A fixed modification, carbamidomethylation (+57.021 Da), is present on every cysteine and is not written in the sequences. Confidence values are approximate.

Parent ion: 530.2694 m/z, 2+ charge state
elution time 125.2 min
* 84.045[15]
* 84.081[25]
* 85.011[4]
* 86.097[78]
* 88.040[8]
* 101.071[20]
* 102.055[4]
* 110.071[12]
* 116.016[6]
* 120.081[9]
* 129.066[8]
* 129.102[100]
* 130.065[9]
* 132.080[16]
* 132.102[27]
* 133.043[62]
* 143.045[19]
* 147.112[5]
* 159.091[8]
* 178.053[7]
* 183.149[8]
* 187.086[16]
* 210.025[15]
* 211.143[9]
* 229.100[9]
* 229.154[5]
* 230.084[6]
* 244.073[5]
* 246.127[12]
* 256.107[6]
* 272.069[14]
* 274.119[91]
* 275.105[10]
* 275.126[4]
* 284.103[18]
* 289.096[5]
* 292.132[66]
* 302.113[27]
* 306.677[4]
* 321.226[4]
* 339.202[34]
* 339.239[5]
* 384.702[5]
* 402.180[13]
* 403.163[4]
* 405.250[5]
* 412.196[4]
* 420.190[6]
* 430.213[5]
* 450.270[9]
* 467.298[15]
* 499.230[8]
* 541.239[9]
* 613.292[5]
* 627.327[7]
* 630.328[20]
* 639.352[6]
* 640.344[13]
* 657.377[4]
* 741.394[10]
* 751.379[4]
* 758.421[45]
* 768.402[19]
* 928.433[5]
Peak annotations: 274.12 = a(2) | 86.10 = imm(L/I) | 292.13 = y(2) | 133.04 = imm(C(cam)) | 758.42 = y(6) | 339.20 = internal PLQ | 302.11 = b(2) | 132.10 = y(1) | 84.08 = imm(K-NH3) | 101.07 = imm(Q) | 630.33 = y(5) | 768.40 = b(6) | 284.10 = b(2)-H2O | 84.05 = imm(Q-NH3) | 467.30 = internal KPLQ | 640.34 = b(5) | 402.18 = y(3)-H2O | 741.39 = y(6)-NH3 | 211.14 = internal PL | 88.04 = a(1) | 499.23 = internal PLQC | 183.15 = internal PL-CO | 159.09 = imm(W) | 420.19 = y(3) | 339.24 = internal KPL | 289.10 = internal QC | 384.70 = b(6)(2+) | 928.43 = b(7) | 751.38 = b(6)-NH3 | 403.16 = y(3)-NH3 | 412.20 = b(3)-H2O
Putative IDs:
1. DWKPLQCL [near certain]
Calculated mass: 1058.5219 Da; Share of listed intensity explained: 65%; Backbone bonds with an ion: 5 of 7; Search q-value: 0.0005; Precursor neutral mass: 1058.524 Da; Cleavage: one end was not made by the enzyme; Order not shown by the fragments: D1-W2, P4-L5

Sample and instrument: The study's record names Homo sapiens and Mus musculus. The proteins underwent trypsin digestion. Spectra were acquired on Q Exactive.